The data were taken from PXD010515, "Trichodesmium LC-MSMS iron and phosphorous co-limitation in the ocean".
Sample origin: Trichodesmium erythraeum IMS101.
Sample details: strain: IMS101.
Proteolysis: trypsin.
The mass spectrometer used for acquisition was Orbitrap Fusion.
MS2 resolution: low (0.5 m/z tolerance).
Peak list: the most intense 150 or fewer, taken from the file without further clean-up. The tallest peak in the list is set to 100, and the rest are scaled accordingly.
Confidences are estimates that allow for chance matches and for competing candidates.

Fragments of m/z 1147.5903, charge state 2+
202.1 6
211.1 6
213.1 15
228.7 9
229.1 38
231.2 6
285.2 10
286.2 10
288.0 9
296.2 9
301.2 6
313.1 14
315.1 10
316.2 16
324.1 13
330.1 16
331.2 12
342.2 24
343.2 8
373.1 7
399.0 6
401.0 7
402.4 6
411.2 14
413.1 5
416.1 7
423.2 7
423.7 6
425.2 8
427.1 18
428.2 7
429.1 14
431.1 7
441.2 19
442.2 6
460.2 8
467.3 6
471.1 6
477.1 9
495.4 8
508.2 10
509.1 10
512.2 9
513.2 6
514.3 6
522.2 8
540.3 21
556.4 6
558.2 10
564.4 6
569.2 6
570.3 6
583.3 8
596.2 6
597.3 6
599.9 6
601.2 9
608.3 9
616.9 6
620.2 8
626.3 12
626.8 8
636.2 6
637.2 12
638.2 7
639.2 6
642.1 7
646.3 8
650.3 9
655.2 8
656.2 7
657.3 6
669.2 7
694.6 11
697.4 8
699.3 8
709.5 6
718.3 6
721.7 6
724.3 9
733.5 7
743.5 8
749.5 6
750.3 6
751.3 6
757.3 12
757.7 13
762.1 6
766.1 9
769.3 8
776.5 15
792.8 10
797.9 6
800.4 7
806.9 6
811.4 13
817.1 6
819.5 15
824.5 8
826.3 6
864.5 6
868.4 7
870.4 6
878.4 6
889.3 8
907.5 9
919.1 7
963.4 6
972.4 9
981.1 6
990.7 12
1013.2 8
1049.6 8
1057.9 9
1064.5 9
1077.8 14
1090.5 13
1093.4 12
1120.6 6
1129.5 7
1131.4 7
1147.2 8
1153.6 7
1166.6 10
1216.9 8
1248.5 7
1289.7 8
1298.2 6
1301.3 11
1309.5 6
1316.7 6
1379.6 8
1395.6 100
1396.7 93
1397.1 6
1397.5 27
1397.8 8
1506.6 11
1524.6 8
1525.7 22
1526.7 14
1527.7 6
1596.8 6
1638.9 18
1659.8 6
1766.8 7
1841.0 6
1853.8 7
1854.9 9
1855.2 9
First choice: EVLVSEIEPSFSNLLEFWR
Estimated confidence: 99%
Lower-ranked matches: none in contention
PTMs: none
Calculated monoisotopic mass: 2293.1630 Da
Precursor mass error: +1.3 ppm
Share of listed intensity explained: 27%
Cleavages seen: 10 of 18
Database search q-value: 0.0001
From protein: Uncharacterized protein (Tery_3476, Q10YV8)
Position in protein: 259-277
Species: Trichodesmium erythraeum
Observed mass: 2293.166 Da
Assigned peaks: y(3) 508.2, y(4) 637.2, y(8) 1064.5, y(11) 1395.6, y(12) 1524.6, y(13)++ 819.5, y(14) 1766.8, y(15) 1853.8, b(2) 229.1, b(3) 342.2, b(4) 441.2, y(4)-NH3 620.2, y(12)-H2O 1506.6, b(2)-H2O 211.1, b(3)-H2O 324.1, b(4)-H2O 423.2, a(12) 1289.7, b(4) isotope 442.2, y(11) isotope 1396.7, y(15) isotope 1854.9